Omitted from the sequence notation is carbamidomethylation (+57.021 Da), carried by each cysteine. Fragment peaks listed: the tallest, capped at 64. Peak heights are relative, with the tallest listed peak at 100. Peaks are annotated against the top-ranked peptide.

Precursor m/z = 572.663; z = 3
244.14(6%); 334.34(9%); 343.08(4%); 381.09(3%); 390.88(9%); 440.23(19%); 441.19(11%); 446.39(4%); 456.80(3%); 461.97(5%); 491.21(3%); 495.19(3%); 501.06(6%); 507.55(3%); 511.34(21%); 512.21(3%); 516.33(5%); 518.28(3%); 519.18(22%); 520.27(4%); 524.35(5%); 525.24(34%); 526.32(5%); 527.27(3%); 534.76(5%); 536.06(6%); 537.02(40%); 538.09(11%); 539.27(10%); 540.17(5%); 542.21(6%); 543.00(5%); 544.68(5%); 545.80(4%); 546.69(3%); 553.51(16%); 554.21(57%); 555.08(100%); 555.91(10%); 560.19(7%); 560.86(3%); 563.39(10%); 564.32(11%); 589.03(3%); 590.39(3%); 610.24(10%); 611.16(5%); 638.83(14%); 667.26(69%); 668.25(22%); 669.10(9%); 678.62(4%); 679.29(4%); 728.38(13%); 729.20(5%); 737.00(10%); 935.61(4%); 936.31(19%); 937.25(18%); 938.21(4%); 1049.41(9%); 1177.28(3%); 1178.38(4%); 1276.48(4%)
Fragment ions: [(667.26, "y7"), (554.21, "b11^2"), (525.24, "b10^2"), (668.25, "y7 13C"), (936.31, "b9"), (440.23, "y4 or b8^2"), (638.83, "b13^2"), (728.38, "y15^2"), (737.00, "b15^2"), (610.24, "y6"), (539.27, "y5"), (1049.41, "b10"), (334.34, "y7^2"), (390.88, "y8^2"), (560.19, "b5"), (244.14, "y2"), (542.21, "b5-H2O"), (544.68, "b11-H2O^2"), (611.16, "y6 13C"), (1276.48, "b13"), (343.08, "y3")]
Leading candidate: FLVSIFDGGIGAVPVPK - 0.99
Elemental formula: C83H130N18O21
Monoisotopic mass: 1714.9658 Da
Protein match: SMP-30/Gluconolactonase/LRE-like region domain-containing protein (KP509_08G052000, A0A8T2UAG0)
Protein's organism: Ceratopteris richardii
Measured neutral mass: 1714.967 Da

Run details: The sample was prepared from Ceratopteris richardii. Sample conditions: run type: fraction series; material: frond extract; extract: native extract, size exclusion chromatography. Proteins were digested with trypsin. The peptides were measured on Orbitrap Fusion. Fragment m/z values are accurate only to about 0.5.